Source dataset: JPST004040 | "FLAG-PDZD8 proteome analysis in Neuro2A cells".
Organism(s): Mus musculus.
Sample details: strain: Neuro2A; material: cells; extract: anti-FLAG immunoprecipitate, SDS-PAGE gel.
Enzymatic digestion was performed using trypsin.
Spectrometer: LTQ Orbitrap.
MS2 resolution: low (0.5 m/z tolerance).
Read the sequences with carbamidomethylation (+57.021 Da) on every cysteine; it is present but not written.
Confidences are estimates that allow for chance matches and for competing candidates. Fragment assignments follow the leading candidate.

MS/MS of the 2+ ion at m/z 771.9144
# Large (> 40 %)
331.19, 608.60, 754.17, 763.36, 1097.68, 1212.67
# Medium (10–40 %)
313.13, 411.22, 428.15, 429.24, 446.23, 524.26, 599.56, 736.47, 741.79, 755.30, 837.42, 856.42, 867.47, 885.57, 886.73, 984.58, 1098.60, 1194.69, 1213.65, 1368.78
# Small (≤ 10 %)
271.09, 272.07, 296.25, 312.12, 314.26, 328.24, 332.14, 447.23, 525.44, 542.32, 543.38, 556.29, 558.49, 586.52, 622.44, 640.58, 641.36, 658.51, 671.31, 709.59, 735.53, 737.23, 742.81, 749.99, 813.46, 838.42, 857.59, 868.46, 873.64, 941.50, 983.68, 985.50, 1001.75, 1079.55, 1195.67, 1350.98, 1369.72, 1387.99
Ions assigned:
328.24,b3
331.19,y2
411.22,b4-H2O
429.24,b4
446.23,y3
447.23,y3 isotope
524.26,b5-H2O
525.44,b5-H2O isotope
542.32,b5
599.56,y10-H2O++
608.60,y10++
641.36,y5-NH3
658.51,y5
763.36,p-H2O++
856.42,y7-NH3
857.59,y7-NH3 isotope
867.47,b8-H2O
885.57,b8
886.73,b8 isotope
983.68,y8-H2O
984.58,y8-NH3
985.50,y8-NH3 isotope
1079.55,b10-H2O
1097.68,b10
1098.60,b10 isotope
1194.69,b11-H2O
1212.67,b11
1213.65,b11 isotope
1368.78,b12
1369.72,b12 isotope
Best hit: VIDTIKTNPDDRR (confident)
Monoisotopic mass: 1541.8162 Da | Error: -1.2 ppm | Explained intensity: 70% | Cleavages seen: 7 of 12 | Source protein: Thymidylate synthase (Tyms, P07607) | Position in protein: 158-170 | Species: Mus musculus | Residues the ladder does not order: V1-D3, K6-N8, P9-D10